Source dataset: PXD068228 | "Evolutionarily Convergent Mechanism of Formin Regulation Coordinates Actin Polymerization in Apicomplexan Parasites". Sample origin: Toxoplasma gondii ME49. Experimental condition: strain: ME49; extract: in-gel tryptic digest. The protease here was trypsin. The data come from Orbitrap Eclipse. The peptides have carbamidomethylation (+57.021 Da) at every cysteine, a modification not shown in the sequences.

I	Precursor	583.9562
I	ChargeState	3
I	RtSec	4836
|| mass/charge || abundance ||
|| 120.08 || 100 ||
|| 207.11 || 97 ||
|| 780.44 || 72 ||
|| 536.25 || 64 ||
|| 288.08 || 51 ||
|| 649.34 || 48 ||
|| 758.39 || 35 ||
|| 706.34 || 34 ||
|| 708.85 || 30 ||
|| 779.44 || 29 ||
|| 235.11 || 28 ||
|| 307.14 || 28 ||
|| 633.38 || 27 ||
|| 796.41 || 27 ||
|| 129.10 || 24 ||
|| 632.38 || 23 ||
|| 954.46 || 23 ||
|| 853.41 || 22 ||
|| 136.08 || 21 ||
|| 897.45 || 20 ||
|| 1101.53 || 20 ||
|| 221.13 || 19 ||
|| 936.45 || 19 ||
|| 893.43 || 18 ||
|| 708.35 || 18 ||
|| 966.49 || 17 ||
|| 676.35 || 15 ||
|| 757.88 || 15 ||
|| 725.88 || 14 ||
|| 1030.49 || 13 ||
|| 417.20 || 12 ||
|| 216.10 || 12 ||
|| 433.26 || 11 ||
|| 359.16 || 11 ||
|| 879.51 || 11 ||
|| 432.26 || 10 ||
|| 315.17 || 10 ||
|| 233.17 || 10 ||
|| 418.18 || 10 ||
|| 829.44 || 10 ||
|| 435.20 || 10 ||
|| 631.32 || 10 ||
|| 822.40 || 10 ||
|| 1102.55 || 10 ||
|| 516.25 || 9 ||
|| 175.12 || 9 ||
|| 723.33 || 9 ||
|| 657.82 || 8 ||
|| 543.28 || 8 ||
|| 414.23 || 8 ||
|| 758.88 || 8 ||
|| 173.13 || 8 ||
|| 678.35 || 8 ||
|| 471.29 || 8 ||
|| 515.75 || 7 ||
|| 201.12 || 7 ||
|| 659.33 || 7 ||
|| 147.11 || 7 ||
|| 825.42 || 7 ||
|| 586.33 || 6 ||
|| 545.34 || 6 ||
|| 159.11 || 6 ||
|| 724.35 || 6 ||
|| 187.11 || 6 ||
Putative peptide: KIGDEYFTFLTQCK [99%]
Modifications: only the fixed ones
Elemental formula: C80H120N18O24S
Calculated mass: 1748.8444 Da
Error: +1.4 ppm
Share of listed intensity explained: 41%
Species: Toxoplasma gondii
Measured neutral mass: 1748.847 Da
Order not shown by the fragments: K1-D4
What each peak is: Imm-F 120.08; y1-18 129.10; Imm-Y 136.08; y1 147.11; y2 307.14; b4 414.23; y3-17 418.18; y3 435.20; y4 536.25; b5 543.28; y5-18 631.32; y5 649.34; a6 678.35; b6 706.34; y6 796.41; a7 825.42; b7 853.41; y7 897.45; b8-18 936.45; b8 954.46; b9 1101.53